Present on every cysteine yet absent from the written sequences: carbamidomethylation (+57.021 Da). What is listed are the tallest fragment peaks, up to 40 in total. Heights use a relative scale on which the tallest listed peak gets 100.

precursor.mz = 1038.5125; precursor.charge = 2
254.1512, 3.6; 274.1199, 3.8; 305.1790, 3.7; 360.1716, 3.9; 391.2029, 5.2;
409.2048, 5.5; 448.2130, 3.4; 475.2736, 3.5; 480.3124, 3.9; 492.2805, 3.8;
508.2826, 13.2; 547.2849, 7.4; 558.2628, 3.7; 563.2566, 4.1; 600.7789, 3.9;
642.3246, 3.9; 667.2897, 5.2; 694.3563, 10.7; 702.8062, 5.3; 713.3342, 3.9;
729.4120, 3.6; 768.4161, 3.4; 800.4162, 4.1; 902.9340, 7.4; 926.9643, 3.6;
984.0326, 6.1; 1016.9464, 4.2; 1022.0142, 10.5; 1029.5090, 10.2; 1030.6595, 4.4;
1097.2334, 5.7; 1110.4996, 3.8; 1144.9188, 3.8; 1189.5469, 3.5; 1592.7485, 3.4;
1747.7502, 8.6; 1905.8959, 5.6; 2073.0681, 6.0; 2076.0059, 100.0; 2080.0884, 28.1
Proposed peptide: AVTHVGMDESEIIFVDWK - good
Chemical formula: C94H142N22O29S
Share of listed intensity explained: 51%
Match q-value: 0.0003
Measured neutral mass: 2075.010 Da
Order taken from the database: A1-V2, H4-V5, G6-I13, D16-K18
Fragment matches:
b3-H2O 254.1512
b4-H2O 391.2029
y3 448.2130
b5 508.2826
y4 547.2849
y5 694.3563
y15(2+) 902.9340
p-H2O(2+) 1029.5090
y16 1905.8959
p 2076.0059

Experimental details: Sample origin: Mus musculus. Digestion protease: trypsin. What were the spectra measured on? timsTOF Pro. Peaks come from MaxQuant's processed lists, in which most multiply charged fragments are given as 1+.